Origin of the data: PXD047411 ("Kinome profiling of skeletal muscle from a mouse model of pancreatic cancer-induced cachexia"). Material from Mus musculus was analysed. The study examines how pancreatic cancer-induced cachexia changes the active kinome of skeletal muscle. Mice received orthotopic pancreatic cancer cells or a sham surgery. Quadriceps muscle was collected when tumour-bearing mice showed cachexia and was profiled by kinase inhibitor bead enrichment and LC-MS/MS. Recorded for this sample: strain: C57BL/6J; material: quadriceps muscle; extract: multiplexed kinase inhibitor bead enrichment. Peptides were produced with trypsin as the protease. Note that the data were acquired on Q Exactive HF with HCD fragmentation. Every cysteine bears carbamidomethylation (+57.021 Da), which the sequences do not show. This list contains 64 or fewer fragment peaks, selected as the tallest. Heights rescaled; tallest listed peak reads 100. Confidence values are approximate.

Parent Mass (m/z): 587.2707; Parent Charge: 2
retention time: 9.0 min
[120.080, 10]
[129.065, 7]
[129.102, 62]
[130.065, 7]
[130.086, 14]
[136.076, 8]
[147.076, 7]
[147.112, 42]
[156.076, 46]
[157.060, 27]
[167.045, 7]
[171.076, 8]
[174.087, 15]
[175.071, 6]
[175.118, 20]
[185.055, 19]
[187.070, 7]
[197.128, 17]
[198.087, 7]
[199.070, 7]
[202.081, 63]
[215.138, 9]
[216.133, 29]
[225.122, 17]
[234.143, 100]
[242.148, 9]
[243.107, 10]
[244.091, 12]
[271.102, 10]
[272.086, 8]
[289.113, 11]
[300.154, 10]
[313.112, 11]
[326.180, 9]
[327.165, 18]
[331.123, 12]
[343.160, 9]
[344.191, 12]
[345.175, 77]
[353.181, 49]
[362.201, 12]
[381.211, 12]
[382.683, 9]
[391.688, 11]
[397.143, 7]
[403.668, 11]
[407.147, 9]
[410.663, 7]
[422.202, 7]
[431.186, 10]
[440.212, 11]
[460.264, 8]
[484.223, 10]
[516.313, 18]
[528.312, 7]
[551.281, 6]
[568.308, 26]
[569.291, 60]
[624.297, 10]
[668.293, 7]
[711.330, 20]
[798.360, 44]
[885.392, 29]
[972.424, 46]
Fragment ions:
- 156.076: y1 +H
- 243.107: y2 +S
- 431.186: y4 +TS
ID: KGDDEVVTSSH
Match probability: 60%
Precursor neutral mass: 1172.527 Da